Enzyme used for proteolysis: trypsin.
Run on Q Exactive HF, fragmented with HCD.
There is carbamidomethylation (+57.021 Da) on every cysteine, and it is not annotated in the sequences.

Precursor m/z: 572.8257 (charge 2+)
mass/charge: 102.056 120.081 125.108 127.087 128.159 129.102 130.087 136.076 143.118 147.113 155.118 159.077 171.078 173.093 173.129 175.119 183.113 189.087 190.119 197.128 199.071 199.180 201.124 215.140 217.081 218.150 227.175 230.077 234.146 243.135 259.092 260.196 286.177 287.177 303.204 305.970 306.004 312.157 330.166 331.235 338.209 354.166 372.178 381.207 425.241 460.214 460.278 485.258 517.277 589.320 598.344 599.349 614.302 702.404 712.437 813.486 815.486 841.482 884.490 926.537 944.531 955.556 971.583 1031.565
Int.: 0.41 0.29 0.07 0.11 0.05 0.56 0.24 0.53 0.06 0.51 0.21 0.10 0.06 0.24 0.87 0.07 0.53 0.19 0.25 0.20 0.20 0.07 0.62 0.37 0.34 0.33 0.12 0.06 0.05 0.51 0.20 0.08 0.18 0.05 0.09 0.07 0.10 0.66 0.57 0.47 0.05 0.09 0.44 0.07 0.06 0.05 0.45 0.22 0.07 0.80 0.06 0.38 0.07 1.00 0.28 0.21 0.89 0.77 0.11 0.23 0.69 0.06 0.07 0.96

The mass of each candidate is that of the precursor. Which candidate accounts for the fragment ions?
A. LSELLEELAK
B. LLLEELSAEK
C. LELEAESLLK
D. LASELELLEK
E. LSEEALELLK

A, namely LSELLEELAK.

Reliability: near certain
Peaks accounted for: 147.113 y1 +K, 218.150 y2 +A, 331.235 y3 +L, 460.278 y4 +E, 589.320 y5 +E, 702.404 y6 +L, 815.486 y7 +L, 944.531 y8 +E, 1031.565 y9 +S, 201.124 b2 +LS, 330.166 b3 +E, 129.102 y1-H2O, 130.087 y1-NH3, 183.113 b2-H2O, 312.157 b3-H2O, 425.241 b4-H2O, 173.129 a2, 189.087 SE-CO internal, 199.071 SE-H2O internal, 199.180 LL-CO internal, 215.140 EL-CO internal, 217.081 SE internal, 227.175 LL internal, 243.135 EL internal, 259.092 EE internal, 354.166 LEE-H2O internal, 372.178 LEE internal, 485.258 ELLE internal, 102.056 imm(E)